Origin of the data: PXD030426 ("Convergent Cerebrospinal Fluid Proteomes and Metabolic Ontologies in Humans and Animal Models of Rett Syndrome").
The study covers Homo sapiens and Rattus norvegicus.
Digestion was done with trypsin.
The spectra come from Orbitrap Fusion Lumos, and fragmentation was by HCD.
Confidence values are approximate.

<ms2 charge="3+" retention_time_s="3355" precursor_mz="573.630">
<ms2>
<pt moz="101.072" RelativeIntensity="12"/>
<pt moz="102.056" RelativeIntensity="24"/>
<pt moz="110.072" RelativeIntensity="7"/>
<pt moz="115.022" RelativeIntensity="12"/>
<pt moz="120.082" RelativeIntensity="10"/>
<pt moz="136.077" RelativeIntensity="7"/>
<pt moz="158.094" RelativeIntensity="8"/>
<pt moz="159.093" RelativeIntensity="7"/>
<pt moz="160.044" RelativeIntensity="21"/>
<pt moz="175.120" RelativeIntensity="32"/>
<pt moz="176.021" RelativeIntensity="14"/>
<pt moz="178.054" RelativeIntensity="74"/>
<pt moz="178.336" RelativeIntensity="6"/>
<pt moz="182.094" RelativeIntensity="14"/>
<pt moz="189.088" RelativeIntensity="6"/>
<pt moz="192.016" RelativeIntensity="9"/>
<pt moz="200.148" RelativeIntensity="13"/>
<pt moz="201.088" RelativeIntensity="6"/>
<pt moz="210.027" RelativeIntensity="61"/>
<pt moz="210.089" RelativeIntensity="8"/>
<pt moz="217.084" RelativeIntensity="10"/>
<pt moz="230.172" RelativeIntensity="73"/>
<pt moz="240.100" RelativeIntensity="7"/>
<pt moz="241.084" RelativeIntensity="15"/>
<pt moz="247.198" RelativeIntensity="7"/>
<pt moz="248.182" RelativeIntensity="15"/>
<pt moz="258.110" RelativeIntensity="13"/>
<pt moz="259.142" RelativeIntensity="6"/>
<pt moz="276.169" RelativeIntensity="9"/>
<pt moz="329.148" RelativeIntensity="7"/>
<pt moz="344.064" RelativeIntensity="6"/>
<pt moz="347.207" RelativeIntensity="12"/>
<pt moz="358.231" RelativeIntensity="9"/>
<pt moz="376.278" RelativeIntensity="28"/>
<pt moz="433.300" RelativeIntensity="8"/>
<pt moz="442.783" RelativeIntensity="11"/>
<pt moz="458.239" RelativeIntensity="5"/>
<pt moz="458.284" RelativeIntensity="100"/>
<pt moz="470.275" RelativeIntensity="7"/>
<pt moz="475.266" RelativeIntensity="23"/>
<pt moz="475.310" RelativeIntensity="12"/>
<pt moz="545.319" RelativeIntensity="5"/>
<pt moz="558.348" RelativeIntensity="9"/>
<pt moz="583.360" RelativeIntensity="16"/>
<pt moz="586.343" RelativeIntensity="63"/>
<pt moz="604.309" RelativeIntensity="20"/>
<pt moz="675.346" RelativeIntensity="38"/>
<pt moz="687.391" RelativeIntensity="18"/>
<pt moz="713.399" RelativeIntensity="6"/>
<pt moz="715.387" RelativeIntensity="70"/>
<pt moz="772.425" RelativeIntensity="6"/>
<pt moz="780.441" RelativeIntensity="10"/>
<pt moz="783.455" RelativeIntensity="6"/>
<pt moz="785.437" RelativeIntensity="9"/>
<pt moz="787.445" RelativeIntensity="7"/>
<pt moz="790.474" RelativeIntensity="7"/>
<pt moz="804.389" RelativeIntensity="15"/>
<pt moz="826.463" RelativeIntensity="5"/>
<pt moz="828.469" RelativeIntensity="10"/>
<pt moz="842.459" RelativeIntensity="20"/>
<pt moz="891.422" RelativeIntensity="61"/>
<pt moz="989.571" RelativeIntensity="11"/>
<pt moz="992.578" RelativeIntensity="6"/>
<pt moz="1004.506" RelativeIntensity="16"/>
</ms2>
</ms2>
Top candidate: [TMT6plex]-K[Succinyl]QELSEAEQATR
Match confidence: 0.90
Other possibilities: none
Bond coverage: 11 of 11
Source protein: Complement C3 (C3, P01024)
Neutral mass: 1717.868 Da
What each peak is: b1 (458.284); whole tag (230.172); b3 (715.387); b2 (586.343); y8 (891.422); y6 (675.346); y1 (175.120); imm(E) (102.056); y4 (475.266); y5 (604.309); a3 (687.391); y9 (1004.506); y7 (804.389); int QE (258.110); y3 (347.207); imm(Q) (101.072); b4 (828.469); int SE (217.084); a2 (558.348); y2 (276.169); y1-NH3 (158.094); int AEQ (329.148); int QE-H2O (240.100); int EA (201.088); int SE-CO (189.088); y2-NH3 (259.142); y4-NH3 (458.239)